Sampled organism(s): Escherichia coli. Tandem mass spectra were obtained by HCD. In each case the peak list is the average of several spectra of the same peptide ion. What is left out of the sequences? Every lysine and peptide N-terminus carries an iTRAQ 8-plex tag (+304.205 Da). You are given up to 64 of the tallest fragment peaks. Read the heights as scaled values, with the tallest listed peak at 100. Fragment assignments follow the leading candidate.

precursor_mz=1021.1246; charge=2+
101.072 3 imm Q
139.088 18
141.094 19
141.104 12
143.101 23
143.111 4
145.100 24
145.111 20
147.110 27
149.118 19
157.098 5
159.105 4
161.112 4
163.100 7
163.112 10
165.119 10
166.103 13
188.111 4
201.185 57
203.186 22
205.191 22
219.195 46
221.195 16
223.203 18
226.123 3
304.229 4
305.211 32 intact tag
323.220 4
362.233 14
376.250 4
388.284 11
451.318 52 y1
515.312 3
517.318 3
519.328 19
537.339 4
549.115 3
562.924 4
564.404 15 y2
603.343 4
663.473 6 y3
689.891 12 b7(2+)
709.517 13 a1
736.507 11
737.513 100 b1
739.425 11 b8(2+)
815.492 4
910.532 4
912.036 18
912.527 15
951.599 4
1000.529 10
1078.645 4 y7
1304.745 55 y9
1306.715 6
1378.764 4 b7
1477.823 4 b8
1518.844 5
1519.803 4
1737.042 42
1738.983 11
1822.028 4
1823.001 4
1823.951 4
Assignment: KPEQGTEVLK - 99%
PTMs: only the fixed ones | Monoisotopic mass: 2040.2347 Da | Intensity explained: 33% | Cleavages seen: 5 of 9 | Source protein: Phosphate-binding protein PstS (pstS, P0AG82) | Protein's organism: Escherichia coli | Order not shown by the fragments: P2-E3, Q4-E7